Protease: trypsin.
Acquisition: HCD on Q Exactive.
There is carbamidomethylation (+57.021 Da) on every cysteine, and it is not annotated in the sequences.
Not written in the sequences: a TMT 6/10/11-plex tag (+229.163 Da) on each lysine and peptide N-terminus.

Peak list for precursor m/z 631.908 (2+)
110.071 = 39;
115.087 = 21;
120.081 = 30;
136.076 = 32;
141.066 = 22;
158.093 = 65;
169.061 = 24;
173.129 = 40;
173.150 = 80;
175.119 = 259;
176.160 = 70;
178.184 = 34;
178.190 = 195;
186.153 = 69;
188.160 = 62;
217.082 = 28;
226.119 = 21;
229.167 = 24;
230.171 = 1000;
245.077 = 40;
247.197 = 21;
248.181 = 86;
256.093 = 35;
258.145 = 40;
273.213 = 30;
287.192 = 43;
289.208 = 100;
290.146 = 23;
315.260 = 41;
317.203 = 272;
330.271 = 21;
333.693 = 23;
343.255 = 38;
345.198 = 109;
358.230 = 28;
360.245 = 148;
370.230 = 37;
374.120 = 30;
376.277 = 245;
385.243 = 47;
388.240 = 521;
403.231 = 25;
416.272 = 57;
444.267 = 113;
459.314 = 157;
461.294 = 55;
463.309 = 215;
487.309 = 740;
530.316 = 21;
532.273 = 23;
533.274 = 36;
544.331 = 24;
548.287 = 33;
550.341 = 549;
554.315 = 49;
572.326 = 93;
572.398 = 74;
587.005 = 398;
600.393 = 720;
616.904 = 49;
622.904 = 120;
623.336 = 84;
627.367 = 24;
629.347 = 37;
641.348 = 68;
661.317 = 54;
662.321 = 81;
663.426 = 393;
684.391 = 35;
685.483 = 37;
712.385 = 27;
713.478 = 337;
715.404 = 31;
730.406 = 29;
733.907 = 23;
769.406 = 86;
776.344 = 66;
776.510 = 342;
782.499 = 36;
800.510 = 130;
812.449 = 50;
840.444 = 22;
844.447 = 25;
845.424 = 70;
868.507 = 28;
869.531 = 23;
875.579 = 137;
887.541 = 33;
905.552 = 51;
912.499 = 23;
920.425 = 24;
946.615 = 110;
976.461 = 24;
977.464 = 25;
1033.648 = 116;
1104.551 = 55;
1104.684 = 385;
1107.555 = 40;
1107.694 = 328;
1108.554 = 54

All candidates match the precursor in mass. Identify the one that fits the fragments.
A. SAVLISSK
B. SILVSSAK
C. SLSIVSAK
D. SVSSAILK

SAVLISSK, candidate A. b and y ions matched to peaks: 14 for A, 4 for B, 4 for C and 5 for D.

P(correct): 0.99
Peak labels: intact tag = 230.171, b3+ = 487.309, b4+ = 600.393, y3+ = 550.341, b2+ = 388.240, y4+ = 663.426, y5+ = 776.510, b5+ = 713.478, b1+ = 317.203, y1+ = 376.277, y2+ = 463.309, a3+ = 459.314, a2+ = 360.245, y6+ = 875.579, b6+ = 800.510, p-H2O++ = 622.904, y7+ = 946.615, a1+ = 289.208, a4+ = 572.398, a5+ = 685.483, b2-H2O+ = 370.230, b6-H2O+ = 782.499, b7+ = 887.541, b7-H2O+ = 869.531